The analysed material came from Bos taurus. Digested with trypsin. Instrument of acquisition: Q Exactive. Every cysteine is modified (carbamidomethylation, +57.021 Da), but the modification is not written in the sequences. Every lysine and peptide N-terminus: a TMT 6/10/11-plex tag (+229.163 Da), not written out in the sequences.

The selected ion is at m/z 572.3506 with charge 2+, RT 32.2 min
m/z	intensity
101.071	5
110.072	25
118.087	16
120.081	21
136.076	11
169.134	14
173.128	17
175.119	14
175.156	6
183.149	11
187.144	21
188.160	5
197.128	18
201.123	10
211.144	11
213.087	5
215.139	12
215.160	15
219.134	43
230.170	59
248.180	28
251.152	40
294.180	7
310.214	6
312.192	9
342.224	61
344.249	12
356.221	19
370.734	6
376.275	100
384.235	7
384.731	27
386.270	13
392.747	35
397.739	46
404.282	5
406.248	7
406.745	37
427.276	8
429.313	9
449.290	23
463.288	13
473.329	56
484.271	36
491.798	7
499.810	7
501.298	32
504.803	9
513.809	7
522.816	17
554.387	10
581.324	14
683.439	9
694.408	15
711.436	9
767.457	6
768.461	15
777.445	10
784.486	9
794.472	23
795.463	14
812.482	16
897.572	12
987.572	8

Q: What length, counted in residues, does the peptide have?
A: The peptide has 8 residues.

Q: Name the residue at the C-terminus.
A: V, valine.

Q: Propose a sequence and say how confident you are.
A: RDPLTITV
Match confidence: confident, 99%
Next best: -

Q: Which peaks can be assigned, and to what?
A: 230.170 = intact tag, 397.739 = b5-18^2, 219.134 = y2, 406.745 = b5^2, 484.271 = b2-17, 501.298 = b2, 794.472 = b5-18, 356.221 = b4^2, 118.087 = y1, 812.482 = b5, 694.408 = b4-17, 795.463 = b5-17, 581.324 = b3-17, 386.270 = b1, 463.288 = b6^2, 201.123 = y2-18, 312.192 = int. PLT, 711.436 = b4, 504.803 = b7-18^2, 784.486 = a5, 683.439 = a4, 294.180 = int. PLT-18, 513.809 = b7^2

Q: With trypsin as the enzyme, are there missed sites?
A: 1 found, after R1.

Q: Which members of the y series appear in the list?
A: y1 and y2.

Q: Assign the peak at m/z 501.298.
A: Ion b2 is the peak at m/z 501.298: the first 2 residues (RD), charge 1+.

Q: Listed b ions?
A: b1, b2, b4, b5, b6 and b7.